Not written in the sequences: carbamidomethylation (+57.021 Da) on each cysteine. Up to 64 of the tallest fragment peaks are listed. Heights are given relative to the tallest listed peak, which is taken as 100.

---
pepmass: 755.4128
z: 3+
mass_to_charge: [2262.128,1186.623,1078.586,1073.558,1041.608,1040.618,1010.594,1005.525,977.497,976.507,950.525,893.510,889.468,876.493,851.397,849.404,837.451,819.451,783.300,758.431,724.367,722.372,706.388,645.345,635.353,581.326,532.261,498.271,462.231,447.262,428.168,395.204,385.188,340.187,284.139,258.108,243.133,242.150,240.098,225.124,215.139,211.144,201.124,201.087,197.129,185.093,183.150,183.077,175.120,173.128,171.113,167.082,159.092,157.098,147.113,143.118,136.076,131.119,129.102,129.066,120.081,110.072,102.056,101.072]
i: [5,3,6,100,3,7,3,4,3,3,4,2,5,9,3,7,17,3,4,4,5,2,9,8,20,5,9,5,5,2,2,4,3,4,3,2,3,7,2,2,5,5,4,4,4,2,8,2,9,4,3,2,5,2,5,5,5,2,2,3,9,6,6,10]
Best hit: LPWTPLELQIPSMILHGYR, probability 99%
Mods: none; Chemical formula: C107H166N26O26S; Explained intensity: 65%; Cleavages seen: 13 of 18; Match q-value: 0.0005; Protein: mitogen-activated protein kinase kinase (Tb11.02.4530, Q385A0); Position in protein: 331-349; Precursor neutral mass: 2263.217 Da
Fragment annotation: 1073.558 y9; 837.451 b7; 101.072 immonium Q; 175.120 y1; 532.261 y4; 183.150 a2; 645.345 y5; 242.150 internal LQ; 1078.586 b9; 110.072 immonium H; 102.056 immonium E; 136.076 immonium Y; 211.144 b2; 581.326 internal PLELQ; 889.468 y7; 724.367 internal PWTPLE; 498.271 b4; 215.139 internal LE-CO; 159.092 immonium W; 758.431 y6; 340.187 internal PLE; 950.525 b8; 395.204 y3; 284.139 internal PW; 385.188 internal PWT; 976.507 y8; 819.451 b7-H2O; 243.133 internal LE; 1186.623 y10; 225.124 internal LE-H2O; 167.082 internal PS-H2O; 185.093 internal PS; 157.098 internal PS-CO

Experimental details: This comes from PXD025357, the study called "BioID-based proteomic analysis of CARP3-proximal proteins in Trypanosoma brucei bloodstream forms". Origin (species): Trypanosoma brucei. Enzyme: trypsin. The instrument was Q Exactive. The software merged each recognised isotope cluster into one peak at charge 1.